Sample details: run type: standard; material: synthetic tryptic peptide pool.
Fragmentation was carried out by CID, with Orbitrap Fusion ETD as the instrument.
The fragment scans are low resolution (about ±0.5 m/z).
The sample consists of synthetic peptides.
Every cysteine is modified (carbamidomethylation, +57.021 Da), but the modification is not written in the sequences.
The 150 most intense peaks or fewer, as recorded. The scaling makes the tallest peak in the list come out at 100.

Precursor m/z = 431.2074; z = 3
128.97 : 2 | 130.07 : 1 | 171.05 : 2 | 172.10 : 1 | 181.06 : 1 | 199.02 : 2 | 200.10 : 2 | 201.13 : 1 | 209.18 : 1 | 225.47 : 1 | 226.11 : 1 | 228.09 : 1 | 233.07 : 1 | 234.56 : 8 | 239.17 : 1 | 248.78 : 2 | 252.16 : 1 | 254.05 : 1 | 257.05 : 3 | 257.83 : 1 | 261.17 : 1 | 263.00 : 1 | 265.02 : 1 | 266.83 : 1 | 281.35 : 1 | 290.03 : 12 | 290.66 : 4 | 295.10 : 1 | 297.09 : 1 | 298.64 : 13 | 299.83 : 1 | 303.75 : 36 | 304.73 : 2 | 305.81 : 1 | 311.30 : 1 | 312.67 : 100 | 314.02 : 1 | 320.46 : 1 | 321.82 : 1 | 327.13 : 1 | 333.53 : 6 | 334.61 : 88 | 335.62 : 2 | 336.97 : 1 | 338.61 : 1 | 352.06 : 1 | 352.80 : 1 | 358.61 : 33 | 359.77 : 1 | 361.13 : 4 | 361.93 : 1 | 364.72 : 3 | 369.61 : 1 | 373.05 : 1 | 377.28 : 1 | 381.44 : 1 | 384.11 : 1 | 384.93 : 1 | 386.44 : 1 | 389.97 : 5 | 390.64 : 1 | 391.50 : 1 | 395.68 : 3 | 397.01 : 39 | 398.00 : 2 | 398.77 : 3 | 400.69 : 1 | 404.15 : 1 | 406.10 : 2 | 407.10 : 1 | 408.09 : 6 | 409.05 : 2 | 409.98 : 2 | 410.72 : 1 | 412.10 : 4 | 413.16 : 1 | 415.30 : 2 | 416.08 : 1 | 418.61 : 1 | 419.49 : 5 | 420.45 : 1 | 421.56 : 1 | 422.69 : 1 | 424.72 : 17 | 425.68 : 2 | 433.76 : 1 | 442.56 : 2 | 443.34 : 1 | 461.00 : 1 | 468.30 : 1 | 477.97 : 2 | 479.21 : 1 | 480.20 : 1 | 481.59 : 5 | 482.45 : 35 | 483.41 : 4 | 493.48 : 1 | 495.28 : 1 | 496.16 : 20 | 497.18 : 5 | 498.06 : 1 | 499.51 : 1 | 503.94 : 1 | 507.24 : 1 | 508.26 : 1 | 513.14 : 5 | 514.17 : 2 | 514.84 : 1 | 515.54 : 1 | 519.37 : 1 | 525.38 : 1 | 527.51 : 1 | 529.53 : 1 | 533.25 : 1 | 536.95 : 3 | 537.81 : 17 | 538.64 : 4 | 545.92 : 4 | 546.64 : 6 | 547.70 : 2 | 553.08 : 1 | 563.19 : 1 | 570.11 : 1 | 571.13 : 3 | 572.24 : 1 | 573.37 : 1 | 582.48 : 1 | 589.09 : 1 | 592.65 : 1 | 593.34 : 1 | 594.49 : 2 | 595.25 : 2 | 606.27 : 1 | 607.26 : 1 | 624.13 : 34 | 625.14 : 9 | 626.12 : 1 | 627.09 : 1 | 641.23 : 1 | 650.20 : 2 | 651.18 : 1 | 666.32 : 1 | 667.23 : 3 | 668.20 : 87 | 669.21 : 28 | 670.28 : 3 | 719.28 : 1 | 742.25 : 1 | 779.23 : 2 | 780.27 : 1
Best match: THTGVQPYTCK
Estimated probability: 95%
Modifications: only the fixed ones
Calculated monoisotopic mass: 1290.6027 Da
Precursor error: -1.8 ppm
Bond coverage: 5 of 10
Precursor neutral mass: 1290.600 Da
Order taken from the database: T1-G4, T9-K11
Fragment ions: 128.97 [y1-H2O] | 248.78 [b5++] | 290.03 [y2-NH3] | 303.75 [b6-H2O++] | 312.67 [b6++] | 334.61 [y5++] | 361.13 [b7++] | 397.01 [b4] | 398.00 [b4 M+1] | 398.77 [y6++] | 408.09 [y3] | 409.05 [y3 M+1] | 496.16 [b5] | 497.18 [b5 M+1] | 571.13 [y4] | 572.24 [y4 M+1] | 624.13 [b6] | 625.14 [b6 M+1] | 650.20 [y5-H2O] | 651.18 [y5-H2O M+1] | 668.20 [y5] | 669.21 [y5 M+1] | 779.23 [y6-NH3] | 780.27 [y6-NH3 M+1]